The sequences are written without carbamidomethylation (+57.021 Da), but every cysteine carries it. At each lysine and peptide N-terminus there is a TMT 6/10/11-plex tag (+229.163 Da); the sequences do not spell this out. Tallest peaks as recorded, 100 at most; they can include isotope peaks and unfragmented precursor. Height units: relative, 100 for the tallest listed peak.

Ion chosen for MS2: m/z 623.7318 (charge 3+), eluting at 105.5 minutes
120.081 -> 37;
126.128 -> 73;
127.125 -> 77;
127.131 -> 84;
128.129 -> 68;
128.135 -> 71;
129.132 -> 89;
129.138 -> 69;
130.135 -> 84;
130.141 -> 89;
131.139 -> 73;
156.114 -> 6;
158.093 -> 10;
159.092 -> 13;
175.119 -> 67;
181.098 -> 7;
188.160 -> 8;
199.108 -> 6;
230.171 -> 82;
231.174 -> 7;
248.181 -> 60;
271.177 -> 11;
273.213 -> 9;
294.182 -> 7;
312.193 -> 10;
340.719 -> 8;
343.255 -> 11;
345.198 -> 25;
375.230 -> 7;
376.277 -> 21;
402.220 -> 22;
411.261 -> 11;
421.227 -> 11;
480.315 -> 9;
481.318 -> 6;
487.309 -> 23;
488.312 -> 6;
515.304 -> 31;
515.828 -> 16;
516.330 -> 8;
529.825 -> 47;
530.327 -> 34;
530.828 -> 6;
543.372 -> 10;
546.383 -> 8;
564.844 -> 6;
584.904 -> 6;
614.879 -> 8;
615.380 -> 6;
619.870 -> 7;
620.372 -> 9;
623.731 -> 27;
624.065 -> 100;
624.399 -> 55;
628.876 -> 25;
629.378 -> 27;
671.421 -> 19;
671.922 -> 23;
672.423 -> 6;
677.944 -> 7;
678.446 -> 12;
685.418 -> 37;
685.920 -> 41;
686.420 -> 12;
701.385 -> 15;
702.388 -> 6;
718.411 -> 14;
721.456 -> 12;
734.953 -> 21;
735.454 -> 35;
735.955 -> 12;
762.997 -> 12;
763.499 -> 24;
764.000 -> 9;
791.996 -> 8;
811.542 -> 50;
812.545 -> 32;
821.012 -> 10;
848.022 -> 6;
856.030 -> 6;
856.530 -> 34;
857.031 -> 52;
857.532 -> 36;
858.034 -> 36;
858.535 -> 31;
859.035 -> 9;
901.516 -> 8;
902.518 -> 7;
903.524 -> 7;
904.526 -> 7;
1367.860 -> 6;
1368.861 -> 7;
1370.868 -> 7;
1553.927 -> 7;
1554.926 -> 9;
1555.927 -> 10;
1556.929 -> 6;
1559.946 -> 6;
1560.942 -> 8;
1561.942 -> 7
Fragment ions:
| m/z | ion |
|---|---|
| 175.12 | y1 +R |
| 811.54 | y7 |
| 584.90 | y8++ +K |
| 677.94 | y9++ +W |
| 763.00 | y11++ +GI |
| 345.20 | b1 +D |
| 402.22 | b2 +G |
| 515.30 | b3 +I |
| 701.39 | b4 +W |
| 529.83 | b5++ +K |
| 628.88 | b7++ +PT |
| 685.42 | b8++ +L |
| 734.95 | b9++ +V |
| 158.09 | y1-NH3 |
| 271.18 | y2-NH3 |
| 619.87 | b7-H2O++ |
| 487.31 | a3 |
| 623.73 | precursor+++ |
| 294.18 | internal PTL-H2O |
| 312.19 | internal PTL |
| 411.26 | internal PTLV |
| 159.09 | immonium W |
| 230.17 | cleaved tag |
| 126.13 | reporter |
| 127.13 | reporter |
| 127.13 | reporter |
| 128.13 | reporter |
| 128.14 | reporter |
| 129.13 | reporter |
| 129.14 | reporter |
| 130.14 | reporter |
| 130.14 | reporter |
| 131.14 | reporter |
| 231.17 | cleaved tag isotope |
| 488.31 | a3 isotope |
| 530.33 | b5++ isotope |
| 530.83 | b5++ 2nd isotope |
| 620.37 | b7-H2O++ isotope |
| 629.38 | b7++ isotope |
| 685.92 | b8++ isotope |
| 686.42 | b8++ 2nd isotope |
| 702.39 | b4 isotope |
| 735.45 | b9++ isotope |
| 735.96 | b9++ 2nd isotope |
| 812.55 | y7 isotope |
Rank 1: DGIWKPTLVILR
ID confidence: 99%
Chemical formula: C83[13C]8H151N19[15N]2O20
Calculated mass: 1868.1653 Da
Precursor mass error: +4.4 ppm
Share of listed intensity explained: 64%
Backbone bonds with an ion: 9 of 11
Observed mass: 1868.174 Da

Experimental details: Sampled organism(s): Mus musculus. The enzyme used for digestion was trypsin. Analysis was carried out on Orbitrap Fusion Lumos.